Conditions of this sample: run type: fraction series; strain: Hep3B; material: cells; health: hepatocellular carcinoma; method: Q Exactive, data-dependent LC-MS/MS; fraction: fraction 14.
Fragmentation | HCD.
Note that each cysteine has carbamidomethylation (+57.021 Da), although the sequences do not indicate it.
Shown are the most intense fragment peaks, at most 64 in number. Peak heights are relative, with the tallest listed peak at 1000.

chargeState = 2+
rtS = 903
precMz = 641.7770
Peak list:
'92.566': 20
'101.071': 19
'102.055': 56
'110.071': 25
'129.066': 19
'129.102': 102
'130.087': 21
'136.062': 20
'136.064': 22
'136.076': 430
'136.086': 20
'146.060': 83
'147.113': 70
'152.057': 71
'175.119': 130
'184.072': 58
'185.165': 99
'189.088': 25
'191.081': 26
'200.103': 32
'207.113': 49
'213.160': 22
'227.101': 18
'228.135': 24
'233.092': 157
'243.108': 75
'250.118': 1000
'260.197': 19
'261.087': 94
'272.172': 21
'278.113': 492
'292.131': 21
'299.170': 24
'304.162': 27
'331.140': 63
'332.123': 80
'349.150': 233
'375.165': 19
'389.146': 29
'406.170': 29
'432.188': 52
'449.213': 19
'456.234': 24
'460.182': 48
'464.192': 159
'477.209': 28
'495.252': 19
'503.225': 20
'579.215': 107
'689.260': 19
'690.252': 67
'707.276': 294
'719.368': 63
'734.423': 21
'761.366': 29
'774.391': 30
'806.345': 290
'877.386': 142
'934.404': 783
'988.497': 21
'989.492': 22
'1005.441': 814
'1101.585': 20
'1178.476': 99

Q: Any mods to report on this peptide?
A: No.

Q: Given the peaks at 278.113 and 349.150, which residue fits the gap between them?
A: A difference of 71.037 is observed; it matches alanine (A), residue mass 71.037.

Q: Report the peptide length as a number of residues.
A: Peptide length = 11 residues.

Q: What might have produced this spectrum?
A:
1) NYAGAVQDCER	almost certain

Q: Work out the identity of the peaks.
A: 101.07 -> imm(Q), 102.06 -> imm(E), 129.07 -> int AG, 136.08 -> imm(Y), 175.12 -> y_1, 200.10 -> int AGA, 228.14 -> int VQ, 250.12 -> a_2, 261.09 -> b_2-NH3, 278.11 -> b_2, 292.13 -> int YAG, 299.17 -> int AVQ, 304.16 -> y_2, 331.14 -> b_3-H2O, 332.12 -> b_3-NH3, 349.15 -> b_3, 389.15 -> b_4-NH3, 406.17 -> b_4, 449.21 -> a_5, 460.18 -> b_5-NH3, 464.19 -> y_3, 477.21 -> b_5, 503.23 -> y_9^2, 579.22 -> y_4, 689.26 -> y_5-H2O, 690.25 -> y_5-NH3, 707.28 -> y_5, 806.35 -> y_6, 877.39 -> y_7, 934.40 -> y_8, 1005.44 -> y_9

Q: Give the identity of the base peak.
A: Ion a_2 is the peak at m/z 250.118: the first 2 residues (NY), charge 1+, minus CO.

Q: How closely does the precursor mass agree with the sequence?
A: The theoretical value, m/z 641.7777, yields a relative error of -1.1 ppm.